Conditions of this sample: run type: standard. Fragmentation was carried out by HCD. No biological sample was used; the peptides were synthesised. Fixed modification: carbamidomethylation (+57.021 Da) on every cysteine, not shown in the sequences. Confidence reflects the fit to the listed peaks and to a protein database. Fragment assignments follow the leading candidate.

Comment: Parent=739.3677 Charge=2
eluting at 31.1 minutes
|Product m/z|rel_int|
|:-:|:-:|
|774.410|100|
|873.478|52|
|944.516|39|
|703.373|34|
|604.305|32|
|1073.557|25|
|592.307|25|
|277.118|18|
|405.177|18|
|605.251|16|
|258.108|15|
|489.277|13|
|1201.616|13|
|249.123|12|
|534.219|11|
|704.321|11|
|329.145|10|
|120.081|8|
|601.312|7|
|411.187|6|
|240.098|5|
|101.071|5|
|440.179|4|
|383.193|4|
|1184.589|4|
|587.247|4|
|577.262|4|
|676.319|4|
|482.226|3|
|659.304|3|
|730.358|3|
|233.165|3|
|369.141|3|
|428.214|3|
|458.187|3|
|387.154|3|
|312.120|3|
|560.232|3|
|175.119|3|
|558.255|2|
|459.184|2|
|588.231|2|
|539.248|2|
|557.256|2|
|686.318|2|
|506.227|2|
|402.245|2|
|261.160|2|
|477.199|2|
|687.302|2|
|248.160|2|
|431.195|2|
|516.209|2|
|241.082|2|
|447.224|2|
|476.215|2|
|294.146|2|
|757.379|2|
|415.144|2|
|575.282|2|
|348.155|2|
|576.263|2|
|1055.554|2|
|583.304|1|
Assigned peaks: y1 at 175.12; y3 at 402.25; y4 at 489.28; y5 at 604.31; y6 at 703.37; y7 at 774.41; y8 at 873.48; y9 at 944.52; y10 at 1073.56; y11 at 1201.62; y11^2 at 601.31; b2 at 277.12; b3 at 405.18; b4 at 534.22; b5 at 605.25; b6 at 704.32; y7-17 at 757.38; y10-18 at 1055.55; y11-17 at 1184.59; y11-18^2 at 592.31; b4-18 at 516.21; b5-18 at 587.25; b5-17 at 588.23; b6-18 at 686.32; b6-17 at 687.30; a2 at 249.12; a4 at 506.23; a5 at 577.26; precursor-18^2 at 730.36; internal EQ-18 at 240.10; internal EQ at 258.11; internal QEA at 329.15; internal QEAV at 428.21; internal EQEA at 458.19; imm Q at 101.07; imm F at 120.08
Suggested sequence: FEQEAVAVDSNLR - 99%
Modified residues: none
Calculated mass: 1476.7209 Da